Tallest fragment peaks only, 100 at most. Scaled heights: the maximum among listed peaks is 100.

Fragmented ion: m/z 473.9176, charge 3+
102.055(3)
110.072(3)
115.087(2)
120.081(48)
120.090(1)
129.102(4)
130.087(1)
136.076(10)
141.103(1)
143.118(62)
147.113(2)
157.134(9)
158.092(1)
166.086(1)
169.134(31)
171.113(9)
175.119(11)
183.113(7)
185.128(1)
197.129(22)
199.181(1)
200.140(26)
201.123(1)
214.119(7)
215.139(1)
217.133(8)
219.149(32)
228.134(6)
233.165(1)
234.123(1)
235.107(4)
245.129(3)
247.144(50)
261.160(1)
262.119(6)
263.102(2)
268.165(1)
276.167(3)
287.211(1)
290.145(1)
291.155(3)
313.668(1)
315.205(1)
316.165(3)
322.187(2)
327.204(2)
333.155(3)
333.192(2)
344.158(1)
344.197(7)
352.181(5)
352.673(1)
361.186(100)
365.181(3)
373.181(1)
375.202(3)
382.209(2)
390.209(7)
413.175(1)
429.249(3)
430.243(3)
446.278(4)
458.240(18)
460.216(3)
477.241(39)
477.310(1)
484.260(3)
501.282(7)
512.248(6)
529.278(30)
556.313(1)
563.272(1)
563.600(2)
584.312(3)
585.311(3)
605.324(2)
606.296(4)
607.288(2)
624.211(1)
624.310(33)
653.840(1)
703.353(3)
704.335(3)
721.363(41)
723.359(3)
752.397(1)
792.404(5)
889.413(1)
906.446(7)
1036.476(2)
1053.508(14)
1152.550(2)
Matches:
1. GIPVFNAPFSNTR - very strong, 99%
PTMs: none
Molecular formula: C65H98N18O18
Calculated monoisotopic mass: 1418.7306 Da
Bond coverage: 11 of 12
From protein: D-3-phosphoglycerate dehydrogenase (serA, P0A9T2)
Protein's organism: Escherichia coli
Neutral mass: 1418.731 Da
Order not shown by the fragments: G1-I2
Peak labels:
361.186	y6^2+
143.118	a2
247.144	internal-VF
120.081	immonium F
721.363	y6
477.241	y4
624.310	y5
219.149	internal-VF-CO
169.134	internal-PV-CO
529.278	internal-PVFNA
197.129	internal-PV
458.240	internal-PVFN
1053.508	y9
175.119	y1
171.113	b2
217.133	internal-PF-CO
344.197	internal-PVF
906.446	y8
390.209	y3
262.119	internal-FN
792.404	y7
352.181	y6-H2O^2+
235.107	internal-FS
606.296	y5-H2O
460.216	y4-NH3
333.155	internal-FNA
316.165	internal-APF
704.335	y6-NH3
276.167	y2
245.129	internal-PF
703.353	y6-H2O
607.288	y5-NH3
1036.476	y9-NH3
373.181	y3-NH3
158.092	y1-NH3
889.413	y8-NH3
268.165	b3
234.123	internal-FN-CO
352.673	y6-NH3^2+

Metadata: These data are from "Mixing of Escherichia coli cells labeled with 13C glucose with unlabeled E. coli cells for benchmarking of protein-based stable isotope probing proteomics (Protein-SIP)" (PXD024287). The sample was taken from Escherichia coli. Sample conditions: strain: K-12; material: cell pellet; medium: M9 minimal medium with glucose. The proteins underwent trypsin digestion. Instrument: Q Exactive Plus (fragmentation by HCD).